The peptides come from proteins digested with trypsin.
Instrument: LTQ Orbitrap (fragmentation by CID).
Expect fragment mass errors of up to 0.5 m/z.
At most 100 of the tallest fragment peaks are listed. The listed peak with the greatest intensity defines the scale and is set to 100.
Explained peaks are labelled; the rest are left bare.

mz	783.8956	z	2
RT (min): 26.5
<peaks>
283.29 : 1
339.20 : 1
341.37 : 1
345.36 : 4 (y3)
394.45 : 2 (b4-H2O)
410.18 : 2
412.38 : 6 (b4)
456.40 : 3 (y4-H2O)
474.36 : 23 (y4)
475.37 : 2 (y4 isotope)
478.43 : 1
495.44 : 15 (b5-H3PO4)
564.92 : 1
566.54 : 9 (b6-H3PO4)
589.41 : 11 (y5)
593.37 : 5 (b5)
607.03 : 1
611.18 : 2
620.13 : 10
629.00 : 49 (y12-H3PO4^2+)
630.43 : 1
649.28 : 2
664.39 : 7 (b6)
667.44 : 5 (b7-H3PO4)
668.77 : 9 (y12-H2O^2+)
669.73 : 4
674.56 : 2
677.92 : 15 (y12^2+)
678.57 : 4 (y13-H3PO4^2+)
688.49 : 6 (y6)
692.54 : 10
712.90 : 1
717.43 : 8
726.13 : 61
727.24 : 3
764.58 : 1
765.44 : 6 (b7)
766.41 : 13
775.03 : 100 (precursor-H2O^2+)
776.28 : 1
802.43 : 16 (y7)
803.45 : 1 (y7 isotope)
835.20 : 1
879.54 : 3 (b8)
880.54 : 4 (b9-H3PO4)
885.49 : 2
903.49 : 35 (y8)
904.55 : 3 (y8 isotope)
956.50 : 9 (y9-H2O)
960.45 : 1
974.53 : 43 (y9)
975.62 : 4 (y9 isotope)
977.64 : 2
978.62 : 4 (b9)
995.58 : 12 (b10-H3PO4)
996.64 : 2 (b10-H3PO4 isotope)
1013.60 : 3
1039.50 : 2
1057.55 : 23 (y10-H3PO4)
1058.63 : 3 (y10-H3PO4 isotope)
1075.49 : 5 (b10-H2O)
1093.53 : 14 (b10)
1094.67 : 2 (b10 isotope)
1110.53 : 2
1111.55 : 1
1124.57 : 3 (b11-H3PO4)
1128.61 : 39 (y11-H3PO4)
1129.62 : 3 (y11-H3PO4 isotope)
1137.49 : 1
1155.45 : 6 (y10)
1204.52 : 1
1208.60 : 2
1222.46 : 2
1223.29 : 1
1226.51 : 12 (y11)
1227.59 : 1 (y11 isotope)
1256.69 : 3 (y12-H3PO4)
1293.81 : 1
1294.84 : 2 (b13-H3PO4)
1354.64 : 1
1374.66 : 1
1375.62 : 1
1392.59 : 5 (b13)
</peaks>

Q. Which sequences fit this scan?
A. LVKAT[Phospho]ATNVDEAVR (0.99)